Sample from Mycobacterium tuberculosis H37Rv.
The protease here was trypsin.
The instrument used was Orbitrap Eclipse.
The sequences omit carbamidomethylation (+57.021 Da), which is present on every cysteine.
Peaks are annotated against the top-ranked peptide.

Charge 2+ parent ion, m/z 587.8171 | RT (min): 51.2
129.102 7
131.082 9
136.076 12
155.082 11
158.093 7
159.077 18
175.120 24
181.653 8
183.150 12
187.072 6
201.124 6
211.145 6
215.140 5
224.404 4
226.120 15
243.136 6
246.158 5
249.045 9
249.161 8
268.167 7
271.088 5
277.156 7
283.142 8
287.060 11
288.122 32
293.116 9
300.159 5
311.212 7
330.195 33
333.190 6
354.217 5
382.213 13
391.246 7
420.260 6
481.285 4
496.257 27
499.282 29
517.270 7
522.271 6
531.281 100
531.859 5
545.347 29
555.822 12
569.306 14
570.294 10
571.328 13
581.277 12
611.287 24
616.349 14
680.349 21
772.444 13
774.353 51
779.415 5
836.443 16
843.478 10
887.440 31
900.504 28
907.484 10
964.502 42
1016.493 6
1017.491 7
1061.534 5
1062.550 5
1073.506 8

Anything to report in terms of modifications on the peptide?
Yes, this peptide carries oxidation on M8.

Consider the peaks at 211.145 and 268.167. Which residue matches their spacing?
A residue mass of 57.021, that of glycine (G), matches the observed gap of 57.022.

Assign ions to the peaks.
175.12 [y(1)]; 581.28 [y(5)]; 680.35 [y(6)]; 779.42 [y(7)]; 836.44 [y(8)]; 907.48 [y(9)]; 964.50 [y(10)]; 1061.53 [y(11)]; 531.28 [y(11)++]; 211.15 [b(2)]; 268.17 [b(3)]; 158.09 [y(1)-NH3]; 616.35 [y(6)-CH4SO]; 772.44 [y(8)-CH4SO]; 843.48 [y(9)-CH4SO]; 900.50 [y(10)-CH4SO]; 499.28 [y(11)-CH4SO++]; 522.27 [y(11)-H2O++]; 183.15 [a(2)]; 555.82 [precursor-CH4SO++]; 226.12 [internal PGA]; 283.14 [internal PGAG]; 382.21 [internal PGAGV]; 481.29 [internal PGAGVV]

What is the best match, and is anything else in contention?
LPGAGVVM[+15.9949]GTTR
Match probability: 0.99
Another precursor seems to contribute: TGELYDYSAR (2+, m/z 587.77): 159.08 [b(2)]; 246.16 [y(2)]; 288.12 [b(3)]; 333.19 [y(3)]; 496.26 [y(4)]; 611.29 [y(5)]; 774.35 [y(6)]; 887.44 [y(7)]; 1073.51 [y(9)]